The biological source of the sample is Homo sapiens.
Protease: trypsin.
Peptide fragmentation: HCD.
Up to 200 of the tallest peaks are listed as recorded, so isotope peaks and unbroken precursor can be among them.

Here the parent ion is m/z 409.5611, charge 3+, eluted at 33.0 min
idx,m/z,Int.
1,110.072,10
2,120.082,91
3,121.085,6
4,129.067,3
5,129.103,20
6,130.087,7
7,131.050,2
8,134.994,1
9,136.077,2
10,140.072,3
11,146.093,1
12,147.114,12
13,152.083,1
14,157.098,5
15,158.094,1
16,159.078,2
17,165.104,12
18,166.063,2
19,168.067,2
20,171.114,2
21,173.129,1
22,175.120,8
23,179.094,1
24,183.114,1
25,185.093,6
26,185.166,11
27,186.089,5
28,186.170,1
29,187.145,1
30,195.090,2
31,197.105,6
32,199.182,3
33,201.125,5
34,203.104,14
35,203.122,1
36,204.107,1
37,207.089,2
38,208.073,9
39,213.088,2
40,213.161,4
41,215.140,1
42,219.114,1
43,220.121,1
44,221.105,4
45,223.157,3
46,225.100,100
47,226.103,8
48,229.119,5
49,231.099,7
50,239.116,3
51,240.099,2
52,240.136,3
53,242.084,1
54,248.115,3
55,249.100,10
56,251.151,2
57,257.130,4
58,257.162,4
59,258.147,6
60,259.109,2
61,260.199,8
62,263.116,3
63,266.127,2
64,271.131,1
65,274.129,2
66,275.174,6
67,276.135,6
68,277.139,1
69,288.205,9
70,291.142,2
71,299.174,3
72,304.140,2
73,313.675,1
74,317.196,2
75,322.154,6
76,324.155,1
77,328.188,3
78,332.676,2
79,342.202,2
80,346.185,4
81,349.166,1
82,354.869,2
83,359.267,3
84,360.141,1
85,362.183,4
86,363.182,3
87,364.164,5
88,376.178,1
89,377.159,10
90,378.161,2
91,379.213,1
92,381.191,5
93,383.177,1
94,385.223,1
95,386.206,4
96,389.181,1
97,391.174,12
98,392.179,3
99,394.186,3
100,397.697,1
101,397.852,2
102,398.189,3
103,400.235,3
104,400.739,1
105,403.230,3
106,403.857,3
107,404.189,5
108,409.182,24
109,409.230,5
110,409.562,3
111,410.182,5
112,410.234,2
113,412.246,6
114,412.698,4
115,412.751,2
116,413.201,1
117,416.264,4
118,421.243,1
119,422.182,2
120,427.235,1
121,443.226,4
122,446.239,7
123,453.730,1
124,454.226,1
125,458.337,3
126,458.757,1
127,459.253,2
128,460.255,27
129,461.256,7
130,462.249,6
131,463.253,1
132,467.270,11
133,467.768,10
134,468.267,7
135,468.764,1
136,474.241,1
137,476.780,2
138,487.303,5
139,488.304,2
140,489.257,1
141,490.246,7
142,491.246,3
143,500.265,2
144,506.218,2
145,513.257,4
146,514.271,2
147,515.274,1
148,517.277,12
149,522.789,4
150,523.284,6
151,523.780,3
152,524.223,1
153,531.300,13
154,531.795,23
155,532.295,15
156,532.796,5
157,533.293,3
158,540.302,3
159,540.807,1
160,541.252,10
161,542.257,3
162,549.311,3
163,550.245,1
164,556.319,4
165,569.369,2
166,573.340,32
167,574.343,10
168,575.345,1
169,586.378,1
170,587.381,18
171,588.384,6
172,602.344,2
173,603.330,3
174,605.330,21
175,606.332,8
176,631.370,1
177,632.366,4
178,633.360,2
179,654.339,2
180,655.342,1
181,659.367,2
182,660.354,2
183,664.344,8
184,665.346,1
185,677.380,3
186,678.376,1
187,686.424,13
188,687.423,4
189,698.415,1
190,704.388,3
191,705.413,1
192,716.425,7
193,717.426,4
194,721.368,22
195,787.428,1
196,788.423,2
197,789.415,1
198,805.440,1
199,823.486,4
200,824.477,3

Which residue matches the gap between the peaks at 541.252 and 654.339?
The gap comes to 113.087. The residue that fits is leucine or isoleucine (L/I), residue mass 113.084.

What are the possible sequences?
FQQHILGQQK (very high)

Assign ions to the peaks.
147.11  y1 +K
275.17  y2 +Q
403.23  y3 +Q
460.26  y4 +G
573.34  y5 +L
686.42  y6 +I
823.49  y7 +H
412.25  y7^2
540.30  y9^2 +QQ
276.14  b2 +FQ
541.25  b4 +QH
271.13  b4^2
654.34  b5 +I
129.10  y1-18
130.09  y1-17
257.16  y2-18
258.15  y2-17
385.22  y3-18
386.21  y3-17
443.23  y4-17
556.32  y5-17
531.80  y9-17^2
259.11  b2-17
524.22  b4-17
513.26  a4
409.56  p^3
299.17  internal LGQ
379.21  internal QHI
394.19  internal QQH
427.24  internal LGQQ
110.07  imm H
120.08  imm F
121.09  imm F+i
277.14  b2+i
412.75  y7^2+i
461.26  y4+i
532.30  y9-17^2+i
532.80  y9-17^2+2i
533.29  y9-17^2+3i
540.81  y9^2+i
542.26  b4+i
574.34  y5+i
575.35  y5+2i
655.34  b5+i
687.42  y6+i

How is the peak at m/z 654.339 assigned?
The peak at m/z 654.339 is the ion b5, which here means the first 5 residues (FQQHI), charge 1+.